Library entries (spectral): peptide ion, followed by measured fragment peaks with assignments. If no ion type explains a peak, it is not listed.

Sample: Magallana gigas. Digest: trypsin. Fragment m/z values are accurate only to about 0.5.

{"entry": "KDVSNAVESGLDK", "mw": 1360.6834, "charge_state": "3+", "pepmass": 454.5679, "mass_to_charge": [216.1, 308.3, 324.8, 357.8, 374.3, 422.3, 519.2, 544.3, 615.3, 616.3, 648.3, 649.3, 714.4, 747.3], "int": [0.154, 0.163, 0.080, 0.821, 0.166, 0.186, 0.181, 0.070, 0.589, 0.158, 1.000, 0.215, 0.078, 0.105], "annotation": ["a(2) or b(4)++", "b(6)++", "y(6)++", "b(7)++", "y(7)++", "b(8)++", "y(5)", "b(5)", "b(6)", "b(6) 13C", "y(6)", "y(6) 13C", "b(7)", "y(7)"]}
Match confidence: high

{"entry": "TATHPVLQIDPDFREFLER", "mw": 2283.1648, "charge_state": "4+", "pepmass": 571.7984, "mass_to_charge": [361.0, 403.8, 424.9, 472.5, 479.8, 481.5, 498.9, 516.5, 522.5, 538.9, 556.3, 560.2, 605.0, 607.3, 625.5, 636.0, 644.9, 662.5, 699.1, 705.1, 719.1, 728.7, 783.1, 839.6, 848.5, 937.6, 1076.7], "int": [0.089, 0.143, 0.305, 0.061, 0.069, 0.161, 0.427, 0.091, 0.072, 0.374, 0.033, 0.097, 1.000, 0.082, 0.095, 0.047, 0.085, 0.670, 0.101, 0.701, 0.822, 0.066, 0.174, 0.051, 0.161, 0.062, 0.038], "annotation": ["b(7)++", "y(9)+++", "b(8)++", "b(9)-H2O++", "y(11)+++", "b(9)++", "y(7)++", "y(12)-H2O+++", "y(12)+++", "b(10)++", "y(8)++", "y(13)+++", "y(9)++", "b(6)", "y(15)+++", "b(12)-H2O++", "b(12)++", "y(10)++", "y(17)-H2O+++ or y(17)-NH3+++", "y(17)+++", "y(11)++", "y(18)+++", "y(12)++", "y(13)++", "b(8)", "y(15)++", "b(10)"]}
Match confidence: high